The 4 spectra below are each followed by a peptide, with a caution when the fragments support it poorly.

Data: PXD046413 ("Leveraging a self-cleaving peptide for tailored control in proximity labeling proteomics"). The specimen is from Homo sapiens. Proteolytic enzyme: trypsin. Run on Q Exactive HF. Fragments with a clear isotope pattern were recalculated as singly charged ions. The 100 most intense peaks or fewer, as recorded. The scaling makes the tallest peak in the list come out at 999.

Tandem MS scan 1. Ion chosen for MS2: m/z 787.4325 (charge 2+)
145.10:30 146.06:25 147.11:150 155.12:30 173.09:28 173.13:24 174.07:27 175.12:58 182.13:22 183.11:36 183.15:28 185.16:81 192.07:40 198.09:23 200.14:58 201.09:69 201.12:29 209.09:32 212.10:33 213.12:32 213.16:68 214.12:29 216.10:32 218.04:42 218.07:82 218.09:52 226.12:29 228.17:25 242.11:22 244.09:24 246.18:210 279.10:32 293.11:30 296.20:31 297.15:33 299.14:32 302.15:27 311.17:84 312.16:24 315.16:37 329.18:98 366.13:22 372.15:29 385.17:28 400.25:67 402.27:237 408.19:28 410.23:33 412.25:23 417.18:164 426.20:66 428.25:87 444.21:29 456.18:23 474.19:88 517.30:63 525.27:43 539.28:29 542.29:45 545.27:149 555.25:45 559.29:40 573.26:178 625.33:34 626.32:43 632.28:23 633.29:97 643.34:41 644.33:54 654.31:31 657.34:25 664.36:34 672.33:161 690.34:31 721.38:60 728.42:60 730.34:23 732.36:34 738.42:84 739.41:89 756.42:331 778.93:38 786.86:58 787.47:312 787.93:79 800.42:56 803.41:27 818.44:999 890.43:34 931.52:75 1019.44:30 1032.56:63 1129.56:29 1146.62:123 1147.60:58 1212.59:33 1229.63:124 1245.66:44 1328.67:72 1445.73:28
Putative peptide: KAEVNTIPGFDGVVK
Estimated confidence: 0.99
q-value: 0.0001
Fragment ions: 147.11 is y(1), 173.09 is AE-CO internal, 182.13 is b(2)-H2O, 183.11 is b(2)-NH3, 198.09 is NT-H2O internal, 200.14 is b(2), 201.09 is AE internal, 214.12 is VN internal, 216.10 is NT internal, 228.17 is y(2)-H2O, 246.18 is y(2), 297.15 is VNT-H2O internal, 302.15 is PGF internal, 311.17 is b(3)-H2O, 312.16 is b(3)-NH3, 315.16 is VNT internal, 329.18 is b(3), 400.25 is a(4), 402.27 is y(4), 410.23 is b(4)-H2O, 417.18 is PGFD internal, 428.25 is b(4), 444.21 is EVNT internal, 474.19 is PGFDG internal, 517.30 is y(5), 525.27 is b(5)-NH3, 542.29 is b(5), 573.26 is PGFDGV internal, 625.33 is b(6)-H2O, 626.32 is b(6)-NH3, 643.34 is b(6), 664.36 is y(6), 721.38 is y(7), 738.42 is b(7)-H2O, 756.42 is b(7), 778.93 is prec-NH3 2+, 800.42 is y(8)-H2O, 818.44 is y(8), 931.52 is y(9), 1032.56 is y(10), 1146.62 is y(11), 1212.59 is b(12)-NH3, 1229.63 is b(12), 1245.66 is y(12), 1328.67 is b(13)

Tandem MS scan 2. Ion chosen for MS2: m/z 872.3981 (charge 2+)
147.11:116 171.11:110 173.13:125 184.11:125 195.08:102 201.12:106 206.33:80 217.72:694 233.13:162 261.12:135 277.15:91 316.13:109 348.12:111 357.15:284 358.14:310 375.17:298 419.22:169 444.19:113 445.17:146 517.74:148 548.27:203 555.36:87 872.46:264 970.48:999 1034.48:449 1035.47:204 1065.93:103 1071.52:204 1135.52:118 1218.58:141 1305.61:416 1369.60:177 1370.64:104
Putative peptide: NPYSFTPM(ox)LEEGAGSK
Estimated confidence: 0.90
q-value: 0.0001
Fragment ions: 147.11 is y(1), 184.11 is a(2), 195.08 is b(2)-NH3, 233.13 is PY-CO internal, 261.12 is PY internal, 357.15 is b(3)-H2O, 358.14 is b(3)-NH3, 375.17 is b(3), 419.22 is y(5), 444.19 is b(4)-H2O, 445.17 is b(4)-NH3, 517.74 is y(10) 2+, 548.27 is y(6), 970.48 is y(10)-CH4SO, 1034.48 is y(10), 1071.52 is y(11)-CH4SO, 1135.52 is y(11), 1369.60 is y(13)

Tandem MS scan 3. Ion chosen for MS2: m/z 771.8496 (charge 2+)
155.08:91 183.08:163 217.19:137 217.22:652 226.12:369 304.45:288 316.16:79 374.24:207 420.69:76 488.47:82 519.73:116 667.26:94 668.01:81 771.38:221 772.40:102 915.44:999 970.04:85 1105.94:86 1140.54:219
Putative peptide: EASDPQPEEADGGLK
Estimated confidence: 0.60
Alternatives: something unlisted 0.40
Fragment ions: 183.08 is b(2)-H2O, 226.12 is PQ internal, 374.24 is y(4), 915.44 is y(9), 1140.54 is y(11)

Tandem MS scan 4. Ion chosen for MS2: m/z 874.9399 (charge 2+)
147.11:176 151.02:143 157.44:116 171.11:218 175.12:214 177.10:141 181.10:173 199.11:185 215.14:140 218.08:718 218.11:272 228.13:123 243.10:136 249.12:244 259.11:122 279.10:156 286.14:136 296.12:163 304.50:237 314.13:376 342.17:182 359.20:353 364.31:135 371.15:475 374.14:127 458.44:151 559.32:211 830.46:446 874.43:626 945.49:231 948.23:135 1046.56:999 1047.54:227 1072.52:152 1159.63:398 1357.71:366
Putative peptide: EFDPTITDASLSLPSR
Estimated confidence: 0.99
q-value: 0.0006
Fragment ions: 171.11 is PT-CO internal, 175.12 is y(1), 181.10 is PT-H2O internal, 199.11 is PT internal, 215.14 is TI internal, 249.12 is a(2), 259.11 is b(2)-H2O, 296.12 is DPT-H2O internal, 314.13 is DPT internal, 342.17 is y(3)-NH3, 359.20 is y(3), 374.14 is b(3)-H2O, 559.32 is y(5), 830.46 is y(8), 945.49 is y(9), 1046.56 is y(10), 1159.63 is y(11), 1357.71 is y(13)